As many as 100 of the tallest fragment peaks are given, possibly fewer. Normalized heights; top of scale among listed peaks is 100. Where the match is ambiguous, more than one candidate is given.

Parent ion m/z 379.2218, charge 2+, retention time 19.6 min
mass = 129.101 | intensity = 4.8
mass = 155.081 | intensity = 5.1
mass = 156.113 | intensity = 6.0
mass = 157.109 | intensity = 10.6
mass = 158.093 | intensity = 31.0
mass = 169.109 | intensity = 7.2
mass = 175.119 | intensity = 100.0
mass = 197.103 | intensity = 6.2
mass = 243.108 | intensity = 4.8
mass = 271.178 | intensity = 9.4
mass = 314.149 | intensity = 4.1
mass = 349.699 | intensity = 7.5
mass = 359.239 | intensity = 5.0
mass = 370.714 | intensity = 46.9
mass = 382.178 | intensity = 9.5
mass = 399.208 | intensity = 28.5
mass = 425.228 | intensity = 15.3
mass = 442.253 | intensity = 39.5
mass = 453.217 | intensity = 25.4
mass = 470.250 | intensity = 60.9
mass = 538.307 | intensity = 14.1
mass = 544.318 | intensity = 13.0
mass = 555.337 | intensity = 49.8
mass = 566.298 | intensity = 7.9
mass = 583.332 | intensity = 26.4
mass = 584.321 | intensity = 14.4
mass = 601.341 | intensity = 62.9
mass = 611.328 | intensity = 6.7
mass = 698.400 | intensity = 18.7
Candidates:
* RGGQALR (0.90)
Molecular formula: C30H56N14O9 | Explained intensity: 86% | Backbone bonds with an ion: 5 of 6 | Source protein: Phosphoglycerate mutase 1 (Pgam1, P25113) | Species: Rattus norvegicus | Precursor neutral mass: 756.429 Da | Residues whose order the peaks leave open: G3-Q4
Identified fragments: 157.109 y1-18; 158.093 y1-17; 175.119 y1; 197.103 b2-17; 243.108 int. GGQ; 271.178 y2-17; 359.239 y3; 370.714 parent-17^2; 382.178 b4-17; 399.208 b4; 442.253 a5; 453.217 b5-17; 470.250 b5; 544.318 y5; 555.337 a6; 566.298 b6-17; 583.332 b6; 584.321 y6-17; 601.341 y6

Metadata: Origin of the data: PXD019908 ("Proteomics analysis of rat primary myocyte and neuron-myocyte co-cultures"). The biological material was derived from Rattus norvegicus. Recorded for this sample: material: neonatal cardiomyocyte and sympathetic neuron co-culture cells; treatment: co-culture with sympathetic stellate neurons. enzyme=trypsin. The instrument used was Q Exactive.